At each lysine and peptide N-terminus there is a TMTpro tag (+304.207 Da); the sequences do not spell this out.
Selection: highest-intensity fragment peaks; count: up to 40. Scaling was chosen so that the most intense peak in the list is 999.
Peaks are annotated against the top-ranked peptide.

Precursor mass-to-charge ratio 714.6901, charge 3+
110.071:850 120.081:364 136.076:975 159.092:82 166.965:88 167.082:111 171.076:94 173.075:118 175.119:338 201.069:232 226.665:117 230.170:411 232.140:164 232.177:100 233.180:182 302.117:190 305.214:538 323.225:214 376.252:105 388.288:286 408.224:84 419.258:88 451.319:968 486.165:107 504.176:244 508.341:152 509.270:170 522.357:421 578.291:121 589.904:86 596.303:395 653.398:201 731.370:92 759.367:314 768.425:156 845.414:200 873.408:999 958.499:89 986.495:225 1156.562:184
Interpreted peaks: y1 = 451.319, y2 = 522.357, y3 = 653.398, y4 = 768.425, y8 = 1156.562, b1 = 408.224, b2 = 509.270, b3 = 596.303, b4 = 759.367, b5 = 873.408, b6 = 986.495, b3-H2O = 578.291, a4 = 731.370, a5 = 845.414, a6 = 958.499, internal PC-CO = 173.075, internal PC = 201.069, internal PCT = 302.117, internal PCTSD = 504.176, immonium Y = 136.076, whole tag = 305.214
Best match: CTSYNIPCTSDMAK
Posterior probability: 99%
Other contenders: none in contention
Modified residues: only the fixed ones; Chemical formula: C78[13C]14H150N18[15N]4O29S3; Precursor mass error: +1.5 ppm; Share of listed intensity explained: 64%; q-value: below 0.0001; Taxon: Homo sapiens; Precursor neutral mass: 2141.048 Da; Order not shown by the fragments: P7-S10

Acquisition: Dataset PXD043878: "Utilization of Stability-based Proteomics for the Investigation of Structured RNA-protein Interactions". The origin of the sample is Homo sapiens. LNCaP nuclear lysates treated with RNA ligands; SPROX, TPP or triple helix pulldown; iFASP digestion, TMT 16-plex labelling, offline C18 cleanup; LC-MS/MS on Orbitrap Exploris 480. Conditions of this sample: strain: LNCaP; material: nuclear lysate. The proteins underwent trypsin digestion. Acquisition: HCD on Orbitrap Exploris 480.